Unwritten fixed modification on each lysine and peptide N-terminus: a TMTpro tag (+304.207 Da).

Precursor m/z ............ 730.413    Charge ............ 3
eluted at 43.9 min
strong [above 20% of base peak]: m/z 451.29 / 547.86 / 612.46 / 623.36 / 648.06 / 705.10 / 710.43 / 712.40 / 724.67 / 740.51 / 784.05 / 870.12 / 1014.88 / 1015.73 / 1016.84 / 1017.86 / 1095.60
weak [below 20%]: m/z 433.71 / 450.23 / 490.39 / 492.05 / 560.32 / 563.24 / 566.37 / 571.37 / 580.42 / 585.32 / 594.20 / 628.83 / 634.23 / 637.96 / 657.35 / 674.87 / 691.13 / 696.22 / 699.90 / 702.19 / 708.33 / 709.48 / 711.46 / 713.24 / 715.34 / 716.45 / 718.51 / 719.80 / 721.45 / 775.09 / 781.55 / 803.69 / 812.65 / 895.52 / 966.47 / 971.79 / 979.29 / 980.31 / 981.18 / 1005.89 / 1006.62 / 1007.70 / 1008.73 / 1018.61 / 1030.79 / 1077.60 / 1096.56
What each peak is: 451.29 is y1; 566.37 is y2; 623.36 is y3; 710.43 is y4; 781.55 is y5; 895.52 is y6; 966.47 is y7; 1095.60 is y8; 490.39 is b3(2+); 547.86 is b4(2+); 612.46 is b5(2+); 648.06 is b6(2+); 705.10 is b7(2+); 740.51 is b8(2+); 784.05 is b9(2+); 812.65 is b10(2+); 870.12 is b11(2+); 775.09 is b9-H2O(2+); 709.48 is a1; 1077.60 is y8-H2O or b4-NH3; 724.67 is p-H2O(3+); 711.46 is y4+i; 1096.56 is y8+i
Candidate: KELDEANASGDK
Conf.: 0.99
Mods: only the fixed ones
Chemical formula: C75[13C]21H160N18[15N]6O32
Cleavages seen: 9 of 11
Protein: Acetyl-CoA carboxylase, isoform A (Acc, A1Z784)
Organism: Drosophila melanogaster
Neutral mass: 2188.217 Da

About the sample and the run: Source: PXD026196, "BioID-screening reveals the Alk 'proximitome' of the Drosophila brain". Sample source (organism): Drosophila melanogaster. The sample: material: larval brain; extract: streptavidin pull-down of biotinylated proteins. Proteins were digested with trypsin. Mass spectrometer: Orbitrap Fusion Lumos. Fragmentation method: CID. Fragment masses are of low resolution, good to about 0.5 m/z.